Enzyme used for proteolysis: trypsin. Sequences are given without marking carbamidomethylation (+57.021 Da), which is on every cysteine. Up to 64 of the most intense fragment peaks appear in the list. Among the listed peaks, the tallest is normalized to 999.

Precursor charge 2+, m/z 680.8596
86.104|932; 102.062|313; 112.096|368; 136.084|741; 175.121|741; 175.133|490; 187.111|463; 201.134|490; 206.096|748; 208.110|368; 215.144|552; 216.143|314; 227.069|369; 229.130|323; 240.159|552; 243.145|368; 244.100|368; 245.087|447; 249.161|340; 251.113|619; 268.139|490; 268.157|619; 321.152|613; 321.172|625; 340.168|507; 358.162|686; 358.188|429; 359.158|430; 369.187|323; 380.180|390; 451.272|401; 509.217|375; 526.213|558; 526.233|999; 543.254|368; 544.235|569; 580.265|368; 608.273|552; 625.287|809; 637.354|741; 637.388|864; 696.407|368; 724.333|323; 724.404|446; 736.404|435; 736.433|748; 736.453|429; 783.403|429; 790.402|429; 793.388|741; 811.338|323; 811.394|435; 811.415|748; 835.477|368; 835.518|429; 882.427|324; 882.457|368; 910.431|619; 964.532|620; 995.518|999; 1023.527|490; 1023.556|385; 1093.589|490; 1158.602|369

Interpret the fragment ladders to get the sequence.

The precursor ion at m/z 680.8596 carries charge 2+, so its neutral mass is 1359.705 Da.

Starting from water plus a proton (19.018), the y series reads from the C-terminus:
y1 175.121: +156.103 = R
y3 451.272: +276.151 = a gap that fits L/I + Y (order open)
y ion 637.354: +186.082 = a gap that fits W, or A + D, or E + G, or S + V (order open)
y ion 736.433: +99.079 = V
y ion 835.518: +99.085 = V
y ion 1093.589: +258.071 = maybe E + E
Remaining mass between the last y ion and MH+: 267.12 = a stretch that the mass alone does not identify

b series from the N-terminal end, starting value H+ (1.007):
b ion 268.139: +267.132 = a stretch that the mass alone does not identify
b ion 526.233: +258.094 = maybe E + E
b ion 625.287: +99.054 = V
b ion 811.394: +186.107 = a gap that fits S + V (order open)
b ion 1023.556: +212.162 = a gap that fits L/I + V (order open)
From the last b ion to the whole peptide (MH+, less water): 319.15 = a gap that fits R + Y (order open)

Joining the ladders at b 811.394 and y 637.354: 87.03 = S
Joining the ladders at b 811.394 and y 451.272: 99.05 = V
Joining the ladders at b 1023.556 and y 451.272: 113.11 = L/I
Joining the ladders at b 1023.556 and y 175.121: 163.04 = Y

These steps get as far as (267.132 Da)(258.094 Da)VVSVLYR, leaving the gaps open. Any L could be I.

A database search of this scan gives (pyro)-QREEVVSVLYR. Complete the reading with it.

- (pyro)-QR: calculated 267.133, observed 267.132
- EE: calculated 258.085, observed 258.094
Whole peptide: calculated 1359.715 Da, measured 1359.705.

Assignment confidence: almost certain
Annotated peaks: y1 175.121 | y3 451.272 | y5 637.354 | y6 736.433 | y7 835.518 | y8 964.532 | y9 1093.589 | b2 268.139 | b4 526.233 | b5 625.287 | b7 811.394 | b8 910.431 | b9 1023.556 | y2-NH3 321.152 | b2-NH3 251.113 | b4-NH3 509.217 | b5-NH3 608.273 | b7-H2O 793.388 | a3 369.187 | a7 783.403 | a8 882.457 | int(EEV) 358.162